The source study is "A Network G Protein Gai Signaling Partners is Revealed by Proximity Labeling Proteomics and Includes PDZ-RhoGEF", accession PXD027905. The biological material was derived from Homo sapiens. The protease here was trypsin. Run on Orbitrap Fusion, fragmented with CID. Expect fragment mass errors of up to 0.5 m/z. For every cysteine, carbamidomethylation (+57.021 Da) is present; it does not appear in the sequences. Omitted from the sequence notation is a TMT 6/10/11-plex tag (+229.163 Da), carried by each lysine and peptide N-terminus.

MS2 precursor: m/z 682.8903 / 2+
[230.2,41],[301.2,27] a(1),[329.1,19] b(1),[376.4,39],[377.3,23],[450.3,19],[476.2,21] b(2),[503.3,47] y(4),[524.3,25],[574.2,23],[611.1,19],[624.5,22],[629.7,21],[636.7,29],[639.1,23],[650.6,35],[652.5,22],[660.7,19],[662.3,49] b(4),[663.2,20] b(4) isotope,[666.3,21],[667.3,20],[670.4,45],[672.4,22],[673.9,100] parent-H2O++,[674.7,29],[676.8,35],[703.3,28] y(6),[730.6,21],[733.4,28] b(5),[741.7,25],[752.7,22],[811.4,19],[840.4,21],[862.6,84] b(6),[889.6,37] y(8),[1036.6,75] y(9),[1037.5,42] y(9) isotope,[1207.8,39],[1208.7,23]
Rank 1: VFSVAELQSR
Est. probability: 0.99
Mods: only the fixed ones; Molecular formula: C58[13C]4H102N15[15N]O18; Precursor error: -0.2 ppm; Explained intensity: 45%; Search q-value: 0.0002; Protein match: Trafficking protein particle complex subunit 5 (TRAPPC5, Q8IUR0); Species: Homo sapiens; Precursor neutral mass: 1363.766 Da